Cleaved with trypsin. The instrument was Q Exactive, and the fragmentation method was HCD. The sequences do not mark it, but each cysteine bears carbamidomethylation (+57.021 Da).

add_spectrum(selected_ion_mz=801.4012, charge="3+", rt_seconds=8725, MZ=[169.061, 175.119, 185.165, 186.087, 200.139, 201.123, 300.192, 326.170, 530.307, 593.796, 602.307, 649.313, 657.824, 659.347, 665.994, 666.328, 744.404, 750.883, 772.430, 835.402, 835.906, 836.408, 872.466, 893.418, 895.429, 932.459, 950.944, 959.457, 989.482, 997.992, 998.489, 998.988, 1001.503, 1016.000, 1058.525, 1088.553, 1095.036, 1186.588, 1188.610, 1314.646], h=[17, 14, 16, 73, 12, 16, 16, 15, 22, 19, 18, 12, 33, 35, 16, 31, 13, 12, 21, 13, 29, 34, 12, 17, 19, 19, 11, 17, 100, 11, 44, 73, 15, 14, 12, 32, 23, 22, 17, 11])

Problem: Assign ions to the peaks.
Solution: 175.119 [y1 +R], 530.307 [y5], 659.347 [y6 +E], 772.430 [y7 +I], 932.459 [y8 +C], 989.482 [y9 +G], 1088.553 [y10 +V], 744.404 [b6], 872.466 [b7 +Q], 1001.503 [b8 +E], 1058.525 [b9 +G], 1186.588 [b10 +Q], 593.796 [b10 2+], 1314.646 [b11 +Q], 657.824 [b11 2+], 649.313 [b11-NH3 2+], 186.087 [GQ internal]

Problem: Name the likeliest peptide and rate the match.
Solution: PTIRFEQEGQQVGCIEGANLR 0.99

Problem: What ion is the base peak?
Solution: Identity of m/z 989.482: y9 - the last 9 residues (GCIEGANLR), charge 1+.